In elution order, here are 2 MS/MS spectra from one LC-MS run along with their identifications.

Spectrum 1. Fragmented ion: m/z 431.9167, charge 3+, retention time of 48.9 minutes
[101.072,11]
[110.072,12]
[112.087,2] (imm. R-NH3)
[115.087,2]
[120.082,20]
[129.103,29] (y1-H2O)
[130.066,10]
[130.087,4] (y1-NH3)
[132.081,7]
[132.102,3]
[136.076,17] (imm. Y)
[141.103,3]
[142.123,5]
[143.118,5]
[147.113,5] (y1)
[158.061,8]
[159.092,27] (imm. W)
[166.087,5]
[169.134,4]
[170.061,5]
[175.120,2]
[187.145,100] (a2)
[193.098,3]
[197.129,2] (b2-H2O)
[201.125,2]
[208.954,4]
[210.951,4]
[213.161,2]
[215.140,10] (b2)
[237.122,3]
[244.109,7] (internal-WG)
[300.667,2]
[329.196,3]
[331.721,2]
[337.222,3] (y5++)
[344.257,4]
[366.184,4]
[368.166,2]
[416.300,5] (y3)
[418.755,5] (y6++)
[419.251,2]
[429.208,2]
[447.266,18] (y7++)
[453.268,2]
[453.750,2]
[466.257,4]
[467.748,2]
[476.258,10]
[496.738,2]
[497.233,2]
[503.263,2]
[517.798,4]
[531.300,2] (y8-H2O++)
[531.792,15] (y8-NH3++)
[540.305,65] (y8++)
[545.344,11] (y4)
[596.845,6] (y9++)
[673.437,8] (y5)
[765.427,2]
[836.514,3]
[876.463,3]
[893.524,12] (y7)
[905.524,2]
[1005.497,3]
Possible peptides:
- TIWGYKELRK	99%
Mods: none

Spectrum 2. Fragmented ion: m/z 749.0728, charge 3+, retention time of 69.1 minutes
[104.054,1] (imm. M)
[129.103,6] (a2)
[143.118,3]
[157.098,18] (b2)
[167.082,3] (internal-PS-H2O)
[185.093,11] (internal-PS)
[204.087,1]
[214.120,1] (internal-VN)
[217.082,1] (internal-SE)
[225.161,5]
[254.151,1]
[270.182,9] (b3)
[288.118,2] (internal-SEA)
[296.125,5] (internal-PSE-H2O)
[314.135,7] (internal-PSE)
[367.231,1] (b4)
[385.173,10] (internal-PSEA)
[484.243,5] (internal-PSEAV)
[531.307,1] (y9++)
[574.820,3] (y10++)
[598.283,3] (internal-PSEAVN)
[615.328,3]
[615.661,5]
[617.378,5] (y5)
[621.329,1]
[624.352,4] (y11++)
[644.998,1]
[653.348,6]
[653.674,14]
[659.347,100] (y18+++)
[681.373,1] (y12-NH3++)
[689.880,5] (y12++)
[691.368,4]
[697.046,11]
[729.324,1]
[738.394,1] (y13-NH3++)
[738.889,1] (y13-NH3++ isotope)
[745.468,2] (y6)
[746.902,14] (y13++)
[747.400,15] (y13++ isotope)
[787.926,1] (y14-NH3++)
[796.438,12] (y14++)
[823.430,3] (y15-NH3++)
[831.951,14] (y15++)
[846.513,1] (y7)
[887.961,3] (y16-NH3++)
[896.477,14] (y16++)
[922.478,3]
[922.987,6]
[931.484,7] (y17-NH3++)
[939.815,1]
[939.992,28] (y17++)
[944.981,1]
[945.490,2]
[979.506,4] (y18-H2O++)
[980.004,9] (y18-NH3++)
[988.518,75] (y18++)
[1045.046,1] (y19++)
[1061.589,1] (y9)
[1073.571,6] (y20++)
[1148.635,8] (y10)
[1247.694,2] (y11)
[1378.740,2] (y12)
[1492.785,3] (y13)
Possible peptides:
- VGLPSEAVNMVSSQTKTVRKN	99%
Mods: none

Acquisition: The biological material was derived from Homo sapiens. Experimental condition: material: cells; extract: HLA class I bound peptides (immunoprecipitation); method: Q Exactive. Acquired with HCD fragmentation.